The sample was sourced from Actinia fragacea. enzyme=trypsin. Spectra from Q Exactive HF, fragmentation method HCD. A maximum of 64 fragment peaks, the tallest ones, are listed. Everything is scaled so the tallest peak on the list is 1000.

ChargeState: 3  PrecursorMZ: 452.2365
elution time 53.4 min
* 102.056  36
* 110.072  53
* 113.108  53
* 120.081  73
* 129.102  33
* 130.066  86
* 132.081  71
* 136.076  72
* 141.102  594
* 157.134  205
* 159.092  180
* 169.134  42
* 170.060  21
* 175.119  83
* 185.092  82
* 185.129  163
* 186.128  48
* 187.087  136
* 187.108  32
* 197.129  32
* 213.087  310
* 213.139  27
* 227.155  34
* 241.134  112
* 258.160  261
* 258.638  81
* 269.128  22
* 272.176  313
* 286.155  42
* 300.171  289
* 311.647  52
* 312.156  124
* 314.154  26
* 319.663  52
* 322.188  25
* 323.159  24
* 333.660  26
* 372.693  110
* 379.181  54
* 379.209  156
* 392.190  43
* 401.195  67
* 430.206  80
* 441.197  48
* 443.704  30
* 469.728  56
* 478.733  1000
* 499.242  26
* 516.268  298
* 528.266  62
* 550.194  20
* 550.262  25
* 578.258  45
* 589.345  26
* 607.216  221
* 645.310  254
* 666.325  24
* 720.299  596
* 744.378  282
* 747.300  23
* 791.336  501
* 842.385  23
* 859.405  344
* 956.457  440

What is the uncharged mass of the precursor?
First m/z − 1.00728, then × 3: 1353.688 Da.

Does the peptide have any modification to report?
Nope.

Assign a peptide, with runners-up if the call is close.
IWVPDVEHGFR, 99%

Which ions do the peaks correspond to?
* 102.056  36 imm. E
* 110.072  53 imm. H
* 113.108  53 ?
* 120.081  73 imm. F
* 129.102  33 ?
* 130.066  86 ?
* 132.081  71 ?
* 136.076  72 ?
* 141.102  594 ?
* 157.134  205 ?
* 159.092  180 imm. W
* 169.134  42 VP-CO internal
* 170.060  21 ?
* 175.119  83 y1
* 185.092  82 PD-CO internal
* 185.129  163 ?
* 186.128  48 ?
* 187.087  136 ?
* 187.108  32 ?
* 197.129  32 VP internal
* 213.087  310 PD internal
* 213.139  27 ?
* 227.155  34 ?
* 241.134  112 ?
* 258.160  261 WV-CO internal
* 258.638  81 y4 2+
* 269.128  22 ?
* 272.176  313 a2
* 286.155  42 WV internal
* 300.171  289 b2
* 311.647  52 ?
* 312.156  124 VPD internal
* 314.154  26 y5-H2O 2+
* 319.663  52 ?
* 322.188  25 y2
* 323.159  24 y5 2+
* 333.660  26 ?
* 372.693  110 y6 2+
* 379.181  54 ?
* 379.209  156 y3
* 392.190  43 ?
* 401.195  67 ?
* 430.206  80 y7 2+
* 441.197  48 PDVE internal
* 443.704  30 ?
* 469.728  56 y8-H2O 2+
* 478.733  1000 y8 2+
* 499.242  26 y4-NH3
* 516.268  298 y4
* 528.266  62 y9 2+
* 550.194  20 ?
* 550.262  25 ?
* 578.258  45 PDVEH internal
* 589.345  26 ?
* 607.216  221 ?
* 645.310  254 y5
* 666.325  24 ?
* 720.299  596 ?
* 744.378  282 y6
* 747.300  23 ?
* 791.336  501 ?
* 842.385  23 y7-NH3
* 859.405  344 y7
* 956.457  440 y8

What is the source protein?
Unconventional myosin-VI-like isoform X1 (LOC116306798, A0A6P8J413, Actinia tenebrosa), residues 7 to 17.

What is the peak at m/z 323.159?
The peak at m/z 323.159 comes from y5 2+, that is, the last 5 residues (EHGFR), charge 2+.

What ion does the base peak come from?
m/z: 478.733 | Ion: y8 2+ | Description: the last 8 residues (PDVEHGFR), charge 2+